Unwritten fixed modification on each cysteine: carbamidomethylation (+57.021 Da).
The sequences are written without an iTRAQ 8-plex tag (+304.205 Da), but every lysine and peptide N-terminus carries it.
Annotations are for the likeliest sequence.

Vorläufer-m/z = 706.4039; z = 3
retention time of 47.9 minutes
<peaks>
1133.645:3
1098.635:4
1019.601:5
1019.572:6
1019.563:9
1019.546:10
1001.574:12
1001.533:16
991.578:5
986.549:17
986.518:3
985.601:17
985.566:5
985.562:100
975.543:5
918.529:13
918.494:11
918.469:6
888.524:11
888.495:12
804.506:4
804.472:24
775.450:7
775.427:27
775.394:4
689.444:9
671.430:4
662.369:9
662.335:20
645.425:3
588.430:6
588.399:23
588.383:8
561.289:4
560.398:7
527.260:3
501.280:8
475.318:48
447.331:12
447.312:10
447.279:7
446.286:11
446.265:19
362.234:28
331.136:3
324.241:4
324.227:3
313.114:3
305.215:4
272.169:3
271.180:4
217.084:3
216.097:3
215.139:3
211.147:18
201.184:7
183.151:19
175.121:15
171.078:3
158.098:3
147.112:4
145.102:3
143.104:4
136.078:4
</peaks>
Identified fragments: y1 175.121; y4 446.265; y5 561.289; y6 662.335; y7 775.427; y8 888.524; y9 985.566; y10 1098.635; b1 362.234; b2 475.318; b3 588.399; b4 689.444; b5 804.472; b6 918.529; b7 1019.572; y2-NH3 271.180; b4-H2O 671.430; b7-H2O 1001.574; a2 447.331; a3 560.398; int(LT) 215.139; int(NT) 216.097; int(LPL) 324.227
Proposed peptides: {"GLLTDNTLPLLTDSALR": "99%"}
Modified residues: only the fixed ones; Theoretical neutral mass: 2116.2046 Da; Matched intensity: 44%; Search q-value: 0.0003; Precursor neutral mass: 2116.190 Da

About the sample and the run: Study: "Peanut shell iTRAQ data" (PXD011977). This sample is of Arachis hypogaea origin. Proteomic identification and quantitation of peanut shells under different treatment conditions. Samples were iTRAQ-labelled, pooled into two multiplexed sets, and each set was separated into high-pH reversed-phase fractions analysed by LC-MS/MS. Sample details: run type: fraction series; material: shell; extract: high-pH reversed-phase peptide fraction; itraq channels: mixed treatment conditions. Protease: trypsin. Source instrument: TripleTOF 5600.